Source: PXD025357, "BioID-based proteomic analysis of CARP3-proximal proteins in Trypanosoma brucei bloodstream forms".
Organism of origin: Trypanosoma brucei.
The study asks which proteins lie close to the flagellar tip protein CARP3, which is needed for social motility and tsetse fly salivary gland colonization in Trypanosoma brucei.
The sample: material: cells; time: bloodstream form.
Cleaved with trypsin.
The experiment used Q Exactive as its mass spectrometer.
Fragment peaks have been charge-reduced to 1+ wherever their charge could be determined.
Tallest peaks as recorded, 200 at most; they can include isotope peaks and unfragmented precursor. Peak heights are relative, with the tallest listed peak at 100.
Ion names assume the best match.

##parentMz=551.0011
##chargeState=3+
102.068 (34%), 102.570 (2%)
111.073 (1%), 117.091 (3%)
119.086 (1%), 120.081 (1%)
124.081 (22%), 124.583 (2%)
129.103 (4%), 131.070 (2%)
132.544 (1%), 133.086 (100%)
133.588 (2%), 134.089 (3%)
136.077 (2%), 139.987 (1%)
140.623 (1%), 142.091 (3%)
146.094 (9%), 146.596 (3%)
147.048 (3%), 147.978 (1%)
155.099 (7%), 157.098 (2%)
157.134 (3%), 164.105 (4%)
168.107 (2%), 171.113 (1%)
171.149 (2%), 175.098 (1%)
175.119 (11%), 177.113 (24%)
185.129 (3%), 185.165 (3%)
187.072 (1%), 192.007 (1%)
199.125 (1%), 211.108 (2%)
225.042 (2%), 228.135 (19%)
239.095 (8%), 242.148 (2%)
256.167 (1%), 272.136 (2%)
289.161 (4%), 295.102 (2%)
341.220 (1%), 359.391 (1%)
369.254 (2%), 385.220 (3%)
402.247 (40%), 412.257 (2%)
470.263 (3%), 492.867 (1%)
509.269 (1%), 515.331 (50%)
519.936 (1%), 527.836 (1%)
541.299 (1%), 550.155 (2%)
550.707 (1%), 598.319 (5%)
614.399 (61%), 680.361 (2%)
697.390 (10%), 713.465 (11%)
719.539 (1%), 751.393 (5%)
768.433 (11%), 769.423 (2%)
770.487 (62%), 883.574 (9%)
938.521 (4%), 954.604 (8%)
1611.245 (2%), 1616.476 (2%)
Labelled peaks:
| m/z | ion |
|---|---|
| 175.119 | y1 |
| 289.161 | y2 |
| 402.247 | y3 |
| 515.331 | y4 |
| 614.399 | y5 |
| 713.465 | y6 |
| 770.487 | y7 |
| 883.574 | y8 |
| 954.604 | y9 |
| 228.135 | b2 |
| 341.220 | b3 |
| 412.257 | b4 |
| 598.319 | b6 |
| 697.390 | b7 |
| 768.433 | b8 |
| 938.521 | b10 |
| 272.136 | y2-NH3 |
| 385.220 | y3-NH3 |
| 211.108 | b2-NH3 |
| 509.269 | b5-H2O |
| 680.361 | b7-NH3 |
| 751.393 | b8-NH3 |
| 129.103 | int GV-CO |
| 157.098 | int GV |
| 157.134 | int LA-CO |
| 171.113 | int AV |
| 185.129 | int LA |
| 187.072 | int AD |
| 242.148 | int AVA |
| 256.167 | int GVV |
Ranked matches:
- LNLADAVALGVVLINR (prob. 99%)
Molecular formula: C74H131N21O21
Calculated monoisotopic mass: 1649.9828 Da
Intensity explained: 55%
Protein: Uncharacterized protein (Tb10.389.0720, Q388W4)
Residues: 484-499
Order not shown by the fragments: L1-N2, D5-A6